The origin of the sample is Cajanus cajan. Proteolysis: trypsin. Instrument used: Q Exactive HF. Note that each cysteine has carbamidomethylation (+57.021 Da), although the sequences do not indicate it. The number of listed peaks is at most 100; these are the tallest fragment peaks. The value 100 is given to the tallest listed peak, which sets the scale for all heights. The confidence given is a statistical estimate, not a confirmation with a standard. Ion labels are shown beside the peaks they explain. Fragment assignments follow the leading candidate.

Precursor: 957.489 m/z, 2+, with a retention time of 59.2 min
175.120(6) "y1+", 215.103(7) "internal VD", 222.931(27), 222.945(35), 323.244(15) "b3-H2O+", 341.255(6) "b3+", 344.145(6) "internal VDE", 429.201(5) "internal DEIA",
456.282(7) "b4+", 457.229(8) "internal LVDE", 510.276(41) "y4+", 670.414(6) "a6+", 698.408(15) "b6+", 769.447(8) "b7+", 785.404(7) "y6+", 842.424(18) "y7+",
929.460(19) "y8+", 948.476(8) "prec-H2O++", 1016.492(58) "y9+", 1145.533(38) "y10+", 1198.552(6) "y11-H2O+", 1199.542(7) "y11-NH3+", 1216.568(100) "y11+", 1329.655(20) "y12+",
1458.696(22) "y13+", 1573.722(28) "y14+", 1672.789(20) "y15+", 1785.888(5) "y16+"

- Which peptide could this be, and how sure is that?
  KLVDEIAESSGFQPHTR
Match probability: 99%